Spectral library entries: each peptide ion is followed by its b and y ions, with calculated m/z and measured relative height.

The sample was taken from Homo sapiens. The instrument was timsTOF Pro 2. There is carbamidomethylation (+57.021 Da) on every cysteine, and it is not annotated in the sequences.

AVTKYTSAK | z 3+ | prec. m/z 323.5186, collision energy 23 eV
218.150 429 y2
272.160 346 b3
305.182 807 y3
349.198 314 y6^2+
399.721 640 y7^2+
406.230 698 y4
449.256 544 y8^2+
569.293 999 y5
697.388 608 y6
798.436 340 y7

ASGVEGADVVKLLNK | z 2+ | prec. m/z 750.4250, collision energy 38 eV
444.209 697 b5
572.267 828 b7
615.419 999 y5
687.294 408 b8
786.363 131 b9
813.556 289 y7
999.620 552 y9
1056.641 539 y10
1185.684 289 y11

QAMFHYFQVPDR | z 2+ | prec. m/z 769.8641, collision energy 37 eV
387.199 856 y3
478.212 999 b4
486.267 602 y4
614.326 634 y5
615.271 729 b5
761.394 777 y6
778.334 523 b6
924.457 872 y7
925.403 380 b7
1061.516 206 y8
1152.530 349 b9
1208.585 682 y9